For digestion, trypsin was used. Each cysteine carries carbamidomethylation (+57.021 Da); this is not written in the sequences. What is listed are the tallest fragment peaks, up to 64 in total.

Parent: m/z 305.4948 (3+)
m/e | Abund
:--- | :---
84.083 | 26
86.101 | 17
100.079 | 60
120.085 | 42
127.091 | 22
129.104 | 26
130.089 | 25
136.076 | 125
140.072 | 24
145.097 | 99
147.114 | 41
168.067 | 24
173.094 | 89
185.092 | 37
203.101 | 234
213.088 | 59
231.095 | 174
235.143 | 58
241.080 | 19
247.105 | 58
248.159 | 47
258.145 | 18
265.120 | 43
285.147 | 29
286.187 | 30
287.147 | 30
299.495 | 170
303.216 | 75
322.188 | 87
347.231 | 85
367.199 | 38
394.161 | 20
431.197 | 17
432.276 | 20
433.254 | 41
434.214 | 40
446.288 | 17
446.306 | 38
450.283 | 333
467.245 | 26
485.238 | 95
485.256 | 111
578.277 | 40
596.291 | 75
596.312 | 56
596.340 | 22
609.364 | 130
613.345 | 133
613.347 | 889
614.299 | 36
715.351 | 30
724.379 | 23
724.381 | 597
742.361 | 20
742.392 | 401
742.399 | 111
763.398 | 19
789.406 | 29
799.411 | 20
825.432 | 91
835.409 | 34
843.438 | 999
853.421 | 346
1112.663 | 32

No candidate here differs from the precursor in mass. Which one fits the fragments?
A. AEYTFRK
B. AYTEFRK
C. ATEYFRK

Option C.

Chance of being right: 99%
Identified fragments:
129.104,y1-H2O
136.076,imm(Y)
145.097,a2
147.114,y1
173.094,b2
286.187,y2-NH3
299.495,p-H2O+++
303.216,y2
394.161,int TEY
432.276,y3-H2O
433.254,y3-NH3
450.283,y3
467.245,int YFR
596.312,y4-NH3
613.345,y4
724.379,y5-H2O
742.392,y5
825.432,y6-H2O
843.438,y6